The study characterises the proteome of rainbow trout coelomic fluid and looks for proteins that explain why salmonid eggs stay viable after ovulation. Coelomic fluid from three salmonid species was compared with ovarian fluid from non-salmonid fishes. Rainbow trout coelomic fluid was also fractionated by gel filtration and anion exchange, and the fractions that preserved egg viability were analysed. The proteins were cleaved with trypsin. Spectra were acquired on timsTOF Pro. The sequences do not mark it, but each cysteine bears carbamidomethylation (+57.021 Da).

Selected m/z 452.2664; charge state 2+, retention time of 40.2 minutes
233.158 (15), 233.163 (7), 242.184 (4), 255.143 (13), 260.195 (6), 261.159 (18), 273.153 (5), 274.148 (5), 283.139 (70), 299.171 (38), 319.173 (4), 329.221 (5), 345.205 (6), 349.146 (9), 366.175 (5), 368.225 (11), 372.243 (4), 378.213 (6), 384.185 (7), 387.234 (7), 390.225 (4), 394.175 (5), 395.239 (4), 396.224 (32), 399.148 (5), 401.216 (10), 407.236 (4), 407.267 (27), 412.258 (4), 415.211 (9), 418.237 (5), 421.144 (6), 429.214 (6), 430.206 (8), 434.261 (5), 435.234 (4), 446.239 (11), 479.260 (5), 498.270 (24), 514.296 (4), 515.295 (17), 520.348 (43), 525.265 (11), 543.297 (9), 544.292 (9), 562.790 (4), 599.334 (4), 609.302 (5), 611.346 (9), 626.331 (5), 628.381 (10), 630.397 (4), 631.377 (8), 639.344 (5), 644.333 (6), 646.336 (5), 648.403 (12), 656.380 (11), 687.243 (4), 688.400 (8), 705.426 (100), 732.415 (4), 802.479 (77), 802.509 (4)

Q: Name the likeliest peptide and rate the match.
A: TPGQLFLK [99%]

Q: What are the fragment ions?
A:
| m/z | ion |
|---|---|
| 705.43 | y6 |
| 802.48 | y7 |
| 283.14 | int. PGQ |
| 520.35 | y4 |
| 299.17 | int. GQL |
| 396.22 | int. PGQL |
| 407.27 | y3 |
| 648.40 | y5 |
| 446.24 | int. GQLF |
| 688.40 | y6-NH3 |
| 631.38 | y5-NH3 |
| 384.19 | b4 |
| 260.20 | y2 |
| 644.33 | b6 |
| 626.33 | b6-H2O |
| 479.26 | b5-H2O |
| 366.18 | b4-H2O |
| 242.18 | y2-H2O |

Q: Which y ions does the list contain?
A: y2, y3, y4, y5, y6 and y7.

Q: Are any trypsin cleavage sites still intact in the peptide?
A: Zero.

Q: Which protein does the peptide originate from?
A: Complement component C8 gamma chain isoform X1 (c8g, A0A6P6J9B3, Carassius auratus), residues 119 to 126; it is shared, with other genes numbering 2.

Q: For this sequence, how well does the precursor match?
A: Expected m/z 452.2686; deviation -4.8 ppm.